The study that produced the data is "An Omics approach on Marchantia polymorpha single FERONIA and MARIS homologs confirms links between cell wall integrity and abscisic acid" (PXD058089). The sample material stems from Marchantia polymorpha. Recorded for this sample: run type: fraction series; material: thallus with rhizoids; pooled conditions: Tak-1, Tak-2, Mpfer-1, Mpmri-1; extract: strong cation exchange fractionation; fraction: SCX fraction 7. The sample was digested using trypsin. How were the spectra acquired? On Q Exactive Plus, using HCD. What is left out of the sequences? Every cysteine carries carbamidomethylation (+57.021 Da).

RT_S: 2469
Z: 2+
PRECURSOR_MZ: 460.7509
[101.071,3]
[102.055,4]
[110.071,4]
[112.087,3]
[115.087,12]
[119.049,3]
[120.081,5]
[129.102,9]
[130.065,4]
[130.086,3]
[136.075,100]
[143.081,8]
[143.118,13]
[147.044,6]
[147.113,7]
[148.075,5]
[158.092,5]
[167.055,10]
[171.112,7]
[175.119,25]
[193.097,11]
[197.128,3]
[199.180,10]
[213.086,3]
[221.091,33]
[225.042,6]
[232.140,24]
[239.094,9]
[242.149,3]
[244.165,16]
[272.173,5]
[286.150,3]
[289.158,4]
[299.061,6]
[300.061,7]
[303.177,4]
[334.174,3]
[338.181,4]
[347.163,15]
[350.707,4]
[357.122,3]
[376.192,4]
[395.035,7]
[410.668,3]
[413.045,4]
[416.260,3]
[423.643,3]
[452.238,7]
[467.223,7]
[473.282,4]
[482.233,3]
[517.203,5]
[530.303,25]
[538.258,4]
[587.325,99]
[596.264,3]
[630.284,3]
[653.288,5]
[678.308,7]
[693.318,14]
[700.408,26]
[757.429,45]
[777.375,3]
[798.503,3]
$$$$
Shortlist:
* YGLGGGIQR [0.99]
PTMs: none | Molecular formula: C40H65N13O12 | Explained intensity: 61% | Protein match: Thylakoid membrane protein slr0575 (AXG93_154s1510, A0A176VJD3) | Residues: 184-192 | Neutral mass: 919.487 Da | Residues the ladder does not order: none
Fragment annotation:
136.075,imm(Y)
587.325,y(6)
757.429,y(8)
221.091,b(2)
700.408,y(7)
175.119,y(1)
530.303,y(5)
143.118,int GL-CO
193.097,a(2)
171.112,int GL
452.238,prec-NH3++
158.092,y(1)-NH3
473.282,y(4)
350.707,y(7)++
303.177,y(2)
112.087,imm(R-NH3)
242.149,int IQ
334.174,b(3)
286.150,y(2)-NH3
101.071,imm(Q)
416.260,y(3)